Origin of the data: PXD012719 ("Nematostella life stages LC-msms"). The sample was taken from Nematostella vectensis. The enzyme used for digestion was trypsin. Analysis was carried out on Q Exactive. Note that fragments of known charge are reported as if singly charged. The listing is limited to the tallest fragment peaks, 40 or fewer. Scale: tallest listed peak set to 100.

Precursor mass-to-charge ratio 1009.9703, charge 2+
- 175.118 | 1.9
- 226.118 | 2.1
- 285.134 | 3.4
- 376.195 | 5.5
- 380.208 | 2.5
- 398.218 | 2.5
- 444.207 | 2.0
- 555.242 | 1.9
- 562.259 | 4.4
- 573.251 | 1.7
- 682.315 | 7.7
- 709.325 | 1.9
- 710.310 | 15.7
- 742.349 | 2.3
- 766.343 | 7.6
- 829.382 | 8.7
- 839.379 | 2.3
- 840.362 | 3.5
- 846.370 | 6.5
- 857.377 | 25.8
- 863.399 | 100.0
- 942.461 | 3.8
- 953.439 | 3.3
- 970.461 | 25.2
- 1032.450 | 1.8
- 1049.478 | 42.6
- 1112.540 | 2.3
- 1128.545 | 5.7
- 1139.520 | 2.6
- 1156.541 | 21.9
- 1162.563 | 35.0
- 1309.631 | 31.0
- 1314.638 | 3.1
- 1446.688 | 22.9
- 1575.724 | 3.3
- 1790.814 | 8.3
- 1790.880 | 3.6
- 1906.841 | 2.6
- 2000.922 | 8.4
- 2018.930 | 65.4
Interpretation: LDNTEHFLWPGFGENSR, almost certain
Chemical formula: C91H127N25O28; Precursor mass error: -1.1 ppm; Explained intensity: 93%; Cleavages seen: 12 of 16; Protein match: phosphoenolpyruvate carboxykinase (GTP) (NEMVEDRAFT_v1g166171, A7S417); Residues the ladder does not order: L1-D2, N3-T4, G13-E14, N15-S16
Peak annotations:
- 175.118 | 1.9 = y1
- 226.118 | 2.1 = none
- 285.134 | 3.4 = int HF
- 376.195 | 5.5 = y3
- 380.208 | 2.5 = none
- 398.218 | 2.5 = int HFL
- 444.207 | 2.0 = b4
- 555.242 | 1.9 = b5-H2O
- 562.259 | 4.4 = y5
- 573.251 | 1.7 = b5
- 682.315 | 7.7 = a6
- 709.325 | 1.9 = y6
- 710.310 | 15.7 = b6
- 742.349 | 2.3 = none
- 766.343 | 7.6 = y7
- 829.382 | 8.7 = a7
- 839.379 | 2.3 = none
- 840.362 | 3.5 = none
- 846.370 | 6.5 = y8-NH3
- 857.377 | 25.8 = b7
- 863.399 | 100.0 = y8
- 942.461 | 3.8 = a8
- 953.439 | 3.3 = none
- 970.461 | 25.2 = b8
- 1032.450 | 1.8 = y9-NH3
- 1049.478 | 42.6 = y9
- 1112.540 | 2.3 = none
- 1128.545 | 5.7 = a9
- 1139.520 | 2.6 = b9-NH3
- 1156.541 | 21.9 = b9
- 1162.563 | 35.0 = y10
- 1309.631 | 31.0 = y11
- 1314.638 | 3.1 = none
- 1446.688 | 22.9 = y12
- 1575.724 | 3.3 = y13
- 1790.814 | 8.3 = y15
- 1790.880 | 3.6 = none
- 1906.841 | 2.6 = none
- 2000.922 | 8.4 = none
- 2018.930 | 65.4 = parent